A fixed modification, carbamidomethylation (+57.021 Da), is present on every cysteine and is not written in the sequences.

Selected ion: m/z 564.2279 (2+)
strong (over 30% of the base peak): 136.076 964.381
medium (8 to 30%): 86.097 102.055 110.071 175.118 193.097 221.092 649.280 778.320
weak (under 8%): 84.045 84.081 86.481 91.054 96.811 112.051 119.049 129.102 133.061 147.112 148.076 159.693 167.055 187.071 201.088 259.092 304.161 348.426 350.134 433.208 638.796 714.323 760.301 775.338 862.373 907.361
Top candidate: YGEESEEER
Probability: 0.99
Lower-ranked matches: none in contention
Modified residues: none; Monoisotopic mass: 1126.4415 Da; Precursor error: -0.2 ppm; Measured neutral mass: 1126.441 Da; Peptide ends: one end was not made by the enzyme
Annotated peaks: 84.045: imm(E-18), 102.055: imm(E), 136.076: imm(Y), 175.118: y1, 187.071: internal GE, 193.097: a2, 221.092: b2, 259.092: internal EE, 304.161: y2, 350.134: b3, 433.208: y3, 649.280: y5, 760.301: y6-18, 778.320: y6, 907.361: y7, 964.381: y8

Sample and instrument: Organism: Homo sapiens. The sample: material: cerebrospinal fluid. Proteins were cut into peptides with trypsin. Run on Q Exactive. Charge deconvolution was applied to those fragments whose charge was readable.